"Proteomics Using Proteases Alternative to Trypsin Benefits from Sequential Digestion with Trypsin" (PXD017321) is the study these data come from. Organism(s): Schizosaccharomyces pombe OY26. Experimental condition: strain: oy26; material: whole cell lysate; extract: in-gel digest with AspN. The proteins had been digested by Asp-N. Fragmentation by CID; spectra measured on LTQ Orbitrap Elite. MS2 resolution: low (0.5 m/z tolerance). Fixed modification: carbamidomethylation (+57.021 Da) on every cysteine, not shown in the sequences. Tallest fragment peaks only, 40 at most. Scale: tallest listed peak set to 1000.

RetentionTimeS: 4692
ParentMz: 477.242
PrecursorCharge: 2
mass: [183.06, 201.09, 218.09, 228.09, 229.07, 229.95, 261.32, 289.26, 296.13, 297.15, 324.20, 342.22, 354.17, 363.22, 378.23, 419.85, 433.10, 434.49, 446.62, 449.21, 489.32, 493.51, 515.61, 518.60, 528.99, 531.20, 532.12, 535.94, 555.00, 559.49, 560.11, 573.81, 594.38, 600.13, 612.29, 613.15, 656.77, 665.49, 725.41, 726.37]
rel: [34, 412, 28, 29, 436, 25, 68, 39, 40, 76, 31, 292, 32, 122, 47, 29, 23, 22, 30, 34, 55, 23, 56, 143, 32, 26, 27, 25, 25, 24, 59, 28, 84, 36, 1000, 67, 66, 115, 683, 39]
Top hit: DLLFSCAK
Confidence in the match: very high, 99%
Close rivals: -
Mods: only the fixed ones
Elemental formula: C42H68N10O13S
Monoisotopic mass: 952.4688 Da
Intensity explained: 74%
Protein match: Eukaryotic translation initiation factor 3 subunit I (sum1, P79083)
Protein positions: 23-30
Taxon: Schizosaccharomyces pombe
Neutral mass: 952.469 Da
Interpreted peaks:
y5	612.29
y6	725.41
b2	229.07
a2	201.09
b3	342.22
y6²⁺	363.22
y5-H2O	594.38
y5+i	613.15
b4	489.32
y3	378.23
y6+i	726.37
b3-H2O	324.20
y2	218.09